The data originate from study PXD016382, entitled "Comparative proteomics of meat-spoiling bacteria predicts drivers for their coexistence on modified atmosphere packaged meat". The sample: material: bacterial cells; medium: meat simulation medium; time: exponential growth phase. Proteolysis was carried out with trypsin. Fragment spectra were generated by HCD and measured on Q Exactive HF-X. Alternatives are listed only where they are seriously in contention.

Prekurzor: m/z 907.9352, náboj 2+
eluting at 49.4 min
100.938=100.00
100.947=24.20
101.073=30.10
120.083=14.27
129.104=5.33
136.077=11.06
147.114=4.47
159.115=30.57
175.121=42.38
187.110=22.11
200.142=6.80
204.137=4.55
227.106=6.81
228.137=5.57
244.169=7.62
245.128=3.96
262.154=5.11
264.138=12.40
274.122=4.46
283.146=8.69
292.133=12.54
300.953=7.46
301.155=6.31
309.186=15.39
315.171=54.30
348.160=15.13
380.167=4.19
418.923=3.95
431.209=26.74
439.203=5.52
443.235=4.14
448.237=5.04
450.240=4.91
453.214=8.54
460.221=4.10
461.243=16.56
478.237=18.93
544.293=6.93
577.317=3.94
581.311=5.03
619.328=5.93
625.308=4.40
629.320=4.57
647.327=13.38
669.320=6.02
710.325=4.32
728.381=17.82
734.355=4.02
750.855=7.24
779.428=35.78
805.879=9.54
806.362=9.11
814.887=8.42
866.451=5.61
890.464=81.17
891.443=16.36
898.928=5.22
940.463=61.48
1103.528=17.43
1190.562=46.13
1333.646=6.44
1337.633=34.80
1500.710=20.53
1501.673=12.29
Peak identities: y7 at 940.463 | b3 at 315.171 | y9 at 1190.562 | y1 at 175.121 | y10 at 1337.633 | a2 at 159.115 | Imm-Q at 101.073 | b2 at 187.110 | y11 at 1500.710 | b4 at 478.237 | y5 at 728.381 | y8 at 1103.528 | internal SYP at 348.160 | Imm-F at 120.083 | internal QY at 292.133 | internal QY-CO at 264.138 | Imm-Y at 136.077 | y12-H2O++ at 805.879 | y12-NH3++ at 806.362 | y3 at 453.214 | y12++ at 814.887 | y11++ at 750.855 | internal VQ-CO at 200.142 | y10++ at 669.320 | internal VQ at 228.137 | internal QYF at 439.203 | prec-H2O++ at 898.928 | y4 at 581.311 | a4 at 450.240 | b5 at 625.308 | b4-H2O at 460.221
Possible peptides:
1. SVQYFSYPDFKYDR, almost certain
PTMs: none
Theoretical neutral mass: 1813.8312 Da
Mass error: +13.6 ppm
Source protein: 3-keto-disaccharide hydrolase domain-containing protein (RAK27_09725, A0AAW9JTQ1)
Observed mass: 1813.856 Da
Residues the ladder does not order: S1-V2, P8-D9, Y12-D13